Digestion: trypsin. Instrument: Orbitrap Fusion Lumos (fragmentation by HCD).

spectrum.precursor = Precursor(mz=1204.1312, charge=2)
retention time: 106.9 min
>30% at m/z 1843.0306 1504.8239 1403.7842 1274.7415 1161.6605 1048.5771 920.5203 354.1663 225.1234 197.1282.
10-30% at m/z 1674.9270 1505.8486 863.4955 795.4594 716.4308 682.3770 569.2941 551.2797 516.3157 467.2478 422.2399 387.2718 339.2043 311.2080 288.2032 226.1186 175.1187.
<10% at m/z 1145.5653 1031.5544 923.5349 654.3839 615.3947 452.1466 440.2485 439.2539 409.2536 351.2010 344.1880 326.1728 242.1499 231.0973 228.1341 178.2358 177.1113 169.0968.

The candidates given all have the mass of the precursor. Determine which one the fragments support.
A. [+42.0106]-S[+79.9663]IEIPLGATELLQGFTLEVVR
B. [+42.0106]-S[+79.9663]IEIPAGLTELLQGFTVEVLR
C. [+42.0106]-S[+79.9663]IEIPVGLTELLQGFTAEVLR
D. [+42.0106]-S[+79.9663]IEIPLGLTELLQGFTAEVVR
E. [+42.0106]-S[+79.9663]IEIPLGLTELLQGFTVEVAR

B = [+42.0106]-S[+79.9663]IEIPAGLTELLQGFTVEVLR.

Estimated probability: 99%
Peaks accounted for: internal-PA = 169.0968, y(1)+ = 175.1187, b(2)-H3PO4+ = 225.1234, internal-PAG = 226.1186, internal-TE = 231.0973, internal-LQ = 242.1499, y(2)+ = 288.2032, internal-IPAG = 339.2043, b(3)-H3PO4+ = 354.1663, y(3)+ = 387.2718, internal-PAGLT = 440.2485, b(3)+ = 452.1466, b(4)-H3PO4+ = 467.2478, y(4)+ = 516.3157, internal-PAGLTE = 569.2941, y(6)+ = 716.4308, y(7)+ = 863.4955, y(8)+ = 920.5203, y(9)-NH3+ = 1031.5544, y(9)+ = 1048.5771, y(10)+ = 1161.6605, y(11)+ = 1274.7415, y(12)+ = 1403.7842, y(13)+ = 1504.8239, y(15)+ = 1674.9270, y(17)+ = 1843.0306